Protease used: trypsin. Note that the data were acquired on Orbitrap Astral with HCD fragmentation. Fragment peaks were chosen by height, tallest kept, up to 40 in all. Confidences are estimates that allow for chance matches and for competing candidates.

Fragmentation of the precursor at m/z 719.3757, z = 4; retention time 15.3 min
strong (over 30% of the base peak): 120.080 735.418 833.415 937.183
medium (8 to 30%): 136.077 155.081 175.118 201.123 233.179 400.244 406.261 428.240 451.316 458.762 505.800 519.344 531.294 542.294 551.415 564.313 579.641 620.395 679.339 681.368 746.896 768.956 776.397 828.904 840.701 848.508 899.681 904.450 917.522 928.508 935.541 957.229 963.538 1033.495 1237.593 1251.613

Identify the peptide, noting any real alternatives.
(+304.21)-TLTDISFQSNVLFAEAGPDFELR - near certain

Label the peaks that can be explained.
[(175.118, "y1"), (564.313, "y4"), (679.339, "y5"), (776.397, "y6"), (833.415, "y7"), (904.450, "y8"), (1033.495, "y9"), (1251.613, "y11"), (406.261, "b1"), (519.344, "b2"), (620.395, "b3"), (735.418, "b4"), (848.508, "b5"), (935.541, "b6"), (917.522, "b6-H2O"), (155.081, "int. GP"), (201.123, "int. IS"), (120.080, "imm(F)")]

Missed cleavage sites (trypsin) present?
No missed cleavages.

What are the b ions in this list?
b1, b2, b3, b4, b5 and b6.

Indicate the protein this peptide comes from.
Rhotekin (RTKN, Q9BST9), residues 170 to 192.

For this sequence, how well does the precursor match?
Since the calculated m/z is 719.3766, the error works out to -1.2 ppm.